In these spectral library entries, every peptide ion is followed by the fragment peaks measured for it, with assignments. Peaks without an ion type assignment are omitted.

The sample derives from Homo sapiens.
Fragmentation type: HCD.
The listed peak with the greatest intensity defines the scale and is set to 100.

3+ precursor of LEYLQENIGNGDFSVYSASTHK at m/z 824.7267
120.080, 30 [imm F]
136.075, 40 [imm Y]
215.139, 54 [a2]
228.135, 7 [internal NI]
243.133, 89 [b2]
258.108, 8 [internal QE]
284.169, 7 [y2]
293.113, 6 [internal EY]
406.197, 50 [b3]
472.247, 8 [y4]
543.290, 13 [y5]
630.320, 44 [y6]
735.340, 44 [y14 2+]
793.384, 100 [y7]
892.456, 29 [y8]
904.414, 9 [y17-H2O 2+]
904.918, 22 [y17-NH3 2+]
968.440, 10 [y18-H2O 2+]
968.940, 32 [y18-NH3 2+]
977.455, 9 [y18 2+]
979.486, 44 [y9]
1126.554, 14 [y10]
1298.592, 12 [y12]
1469.680, 27 [y14]
Match confidence: confident, 99%

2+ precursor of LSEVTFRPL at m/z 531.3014
120.081, 6 [imm F]
173.128, 29 [a2]
183.113, 31 [b2-H2O]
189.087, 6 [internal SE-CO]
199.072, 7 [internal SE-H2O]
201.123, 34 [b2]
211.107, 3 [internal EV-H2O]
217.081, 12 [internal SE]
229.118, 3 [internal EV]
229.154, 20 [y2]
304.177, 2 [internal FR]
312.155, 37 [b3-H2O]
316.150, 6 [internal SEV]
317.190, 4 [y5 2+]
330.165, 15 [b3]
368.233, 2 [y3-NH3]
385.255, 17 [y3]
405.224, 9 [internal TFR]
504.292, 2 [internal VTFR]
633.372, 100 [y5]
732.440, 63 [y6]
833.450, 14 [b7]
843.473, 9 [y7-H2O]
861.480, 51 [y7]
930.504, 3 [b8]
948.514, 43 [y8]
Match confidence: confident, 99%

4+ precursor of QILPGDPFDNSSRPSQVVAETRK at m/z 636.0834
120.081, 26 [imm F]
127.087, 5 [internal PG-CO]
129.103, 6 [y1-H2O]
147.113, 6 [y1]
155.082, 13 [internal PG]
183.149, 4 [internal LP-CO]
185.092, 3 [internal PS]
211.144, 4 [internal LP]
214.155, 100 [a2]
217.134, 16 [internal PF-CO]
224.140, 27 [b2-H2O]
225.124, 8 [b2-NH3]
242.150, 70 [b2]
245.129, 6 [internal PF]
270.109, 95 [internal PGD]
337.224, 38 [b3-H2O]
338.209, 8 [b3-NH3]
355.235, 36 [b3]
360.156, 20 [internal DPF]
367.160, 6 [internal PGDP]
383.193, 20 [internal LPGD]
404.262, 36 [y3]
491.300, 4 [b5-H2O]
514.231, 5 [internal PGDPF]
533.306, 23 [y4]
604.342, 91 [y5]
606.326, 56 [b6-H2O]
624.337, 13 [b6]
629.257, 24 [internal PGDPFD]
679.386, 4 [y12 2+]
703.410, 49 [y6]
721.385, 3 [b7]
722.900, 5 [y13 2+]
779.920, 10 [y14 2+]
802.478, 11 [y7]
837.434, 13 [y15 2+]
861.422, 4 [b16-H2O 2+]
861.918, 4 [b16-NH3 2+]
910.961, 7 [y16 2+]
959.494, 17 [y17 2+]
965.474, 5 [b9-H2O]
1045.523, 6 [y19 2+]
1114.625, 9 [y10]
Match confidence: confident, 99%